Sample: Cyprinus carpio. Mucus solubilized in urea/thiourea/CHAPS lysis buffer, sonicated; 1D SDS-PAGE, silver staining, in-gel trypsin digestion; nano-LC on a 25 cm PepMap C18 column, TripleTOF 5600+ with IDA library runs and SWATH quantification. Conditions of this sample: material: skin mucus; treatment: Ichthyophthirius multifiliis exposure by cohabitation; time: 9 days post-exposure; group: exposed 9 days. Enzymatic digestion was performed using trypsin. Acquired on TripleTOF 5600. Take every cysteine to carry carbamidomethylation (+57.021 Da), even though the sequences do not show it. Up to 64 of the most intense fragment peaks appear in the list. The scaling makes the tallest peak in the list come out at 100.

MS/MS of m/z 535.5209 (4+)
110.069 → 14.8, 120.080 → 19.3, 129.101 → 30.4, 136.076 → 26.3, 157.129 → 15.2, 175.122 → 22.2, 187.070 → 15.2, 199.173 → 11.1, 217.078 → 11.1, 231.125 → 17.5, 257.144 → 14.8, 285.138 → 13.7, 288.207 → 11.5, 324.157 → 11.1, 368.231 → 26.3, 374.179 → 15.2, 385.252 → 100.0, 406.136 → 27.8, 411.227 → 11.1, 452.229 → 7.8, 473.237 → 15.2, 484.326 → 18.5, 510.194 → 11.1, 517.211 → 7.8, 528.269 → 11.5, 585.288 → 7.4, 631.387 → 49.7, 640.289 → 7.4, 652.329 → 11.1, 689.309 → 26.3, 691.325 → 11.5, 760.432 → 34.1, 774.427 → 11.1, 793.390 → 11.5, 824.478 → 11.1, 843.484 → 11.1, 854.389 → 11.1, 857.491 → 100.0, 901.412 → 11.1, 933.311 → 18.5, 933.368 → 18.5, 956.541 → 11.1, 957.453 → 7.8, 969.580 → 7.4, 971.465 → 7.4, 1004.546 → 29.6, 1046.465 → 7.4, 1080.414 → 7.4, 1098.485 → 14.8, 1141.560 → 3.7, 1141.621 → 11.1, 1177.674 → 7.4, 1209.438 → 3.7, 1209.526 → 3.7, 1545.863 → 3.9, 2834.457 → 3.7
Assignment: ALDEYYDKHFPEFVPLR (confidence 99%)
PTMs: none; Formula: C102H143N23O28; Observed mass: 2138.054 Da; Order not shown by the fragments: A1-L2, D3-K8
Interpreted peaks:
110.069 → 14.8 = imm. H, 120.080 → 19.3 = imm. F, 129.101 → 30.4 = unassigned, 136.076 → 26.3 = imm. Y, 157.129 → 15.2 = unassigned, 175.122 → 22.2 = y1, 187.070 → 15.2 = unassigned, 199.173 → 11.1 = unassigned, 217.078 → 11.1 = unassigned, 231.125 → 17.5 = unassigned, 257.144 → 14.8 = unassigned, 285.138 → 13.7 = int HF, 288.207 → 11.5 = y2, 324.157 → 11.1 = unassigned, 368.231 → 26.3 = y3-NH3, 374.179 → 15.2 = unassigned, 385.252 → 100.0 = y3, 406.136 → 27.8 = unassigned, 411.227 → 11.1 = unassigned, 452.229 → 7.8 = unassigned, 473.237 → 15.2 = unassigned, 484.326 → 18.5 = y4, 510.194 → 11.1 = unassigned, 517.211 → 7.8 = unassigned, 528.269 → 11.5 = unassigned, 585.288 → 7.4 = unassigned, 631.387 → 49.7 = y5, 640.289 → 7.4 = unassigned, 652.329 → 11.1 = y15 3+, 689.309 → 26.3 = unassigned, 691.325 → 11.5 = unassigned, 760.432 → 34.1 = y6, 774.427 → 11.1 = unassigned, 793.390 → 11.5 = unassigned, 824.478 → 11.1 = unassigned, 843.484 → 11.1 = unassigned, 854.389 → 11.1 = unassigned, 857.491 → 100.0 = y7, 901.412 → 11.1 = unassigned, 933.311 → 18.5 = unassigned, 933.368 → 18.5 = unassigned, 956.541 → 11.1 = unassigned, 957.453 → 7.8 = unassigned, 969.580 → 7.4 = unassigned, 971.465 → 7.4 = unassigned, 1004.546 → 29.6 = y8, 1046.465 → 7.4 = unassigned, 1080.414 → 7.4 = unassigned, 1098.485 → 14.8 = unassigned, 1141.560 → 3.7 = unassigned, 1141.621 → 11.1 = y9, 1177.674 → 7.4 = unassigned, 1209.438 → 3.7 = unassigned, 1209.526 → 3.7 = unassigned, 1545.863 → 3.9 = unassigned, 2834.457 → 3.7 = unassigned